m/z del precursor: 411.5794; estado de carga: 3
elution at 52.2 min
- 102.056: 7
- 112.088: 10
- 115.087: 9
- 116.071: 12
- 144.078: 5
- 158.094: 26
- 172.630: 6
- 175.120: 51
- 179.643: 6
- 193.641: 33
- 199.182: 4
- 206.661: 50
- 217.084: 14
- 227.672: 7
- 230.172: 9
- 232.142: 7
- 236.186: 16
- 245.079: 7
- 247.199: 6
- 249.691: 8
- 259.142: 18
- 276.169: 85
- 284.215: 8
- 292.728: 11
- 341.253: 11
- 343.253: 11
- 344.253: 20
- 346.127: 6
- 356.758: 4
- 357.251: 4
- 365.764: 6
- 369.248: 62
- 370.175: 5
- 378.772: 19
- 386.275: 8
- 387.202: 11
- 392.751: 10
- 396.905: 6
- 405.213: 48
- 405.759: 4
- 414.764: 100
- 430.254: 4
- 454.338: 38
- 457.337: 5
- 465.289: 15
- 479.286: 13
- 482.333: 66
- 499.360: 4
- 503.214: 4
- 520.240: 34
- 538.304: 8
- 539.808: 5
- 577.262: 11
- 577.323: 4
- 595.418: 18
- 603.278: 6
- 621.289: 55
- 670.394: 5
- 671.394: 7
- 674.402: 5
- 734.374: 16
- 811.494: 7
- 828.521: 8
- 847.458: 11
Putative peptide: [TMT6plex]-RIITDETR, 0.99
Modifications: a TMT 6/10/11-plex tag on the N-terminus; Elemental formula: C49[13C]4H94N15[15N]O17; Calculated monoisotopic mass: 1231.7087 Da; Mass error: +6.2 ppm; Explained intensity: 62%; Bonds covered: 7 of 7; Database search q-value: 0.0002; Neutral mass: 1231.716 Da; Residues whose order the peaks leave open: none
Assignments: [(175.120, "y(1)"), (276.169, "y(2)"), (405.213, "y(3)"), (520.240, "y(4)"), (621.289, "y(5)"), (734.374, "y(6)"), (847.458, "y(7)"), (386.275, "b(1)"), (193.641, "b(1)^2"), (499.360, "b(2)"), (357.251, "b(4)^2"), (828.521, "b(5)"), (414.764, "b(5)^2"), (479.286, "b(6)^2"), (158.094, "y(1)-NH3"), (259.142, "y(2)-NH3"), (387.202, "y(3)-H2O"), (503.214, "y(4)-NH3"), (603.278, "y(5)-H2O"), (482.333, "b(2)-NH3"), (595.418, "b(3)-NH3"), (811.494, "b(5)-NH3"), (405.759, "b(5)-H2O^2"), (217.084, "internal TD"), (245.079, "internal DE"), (346.127, "internal TDE"), (102.056, "Imm-E"), (112.088, "Imm-R-NH3"), (230.172, "tag ion")]

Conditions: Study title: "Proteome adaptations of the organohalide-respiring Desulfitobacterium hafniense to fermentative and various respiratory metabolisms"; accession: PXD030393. The sample was prepared from Desulfitobacterium hafniense DCB-2. Recorded for this sample: strain: DCB-2; material: cells; extract: OFF-Gel peptide fraction; fraction: 07. Digestion was done with trypsin. Acquisition details: instrument Orbitrap Fusion Lumos, fragmentation HCD.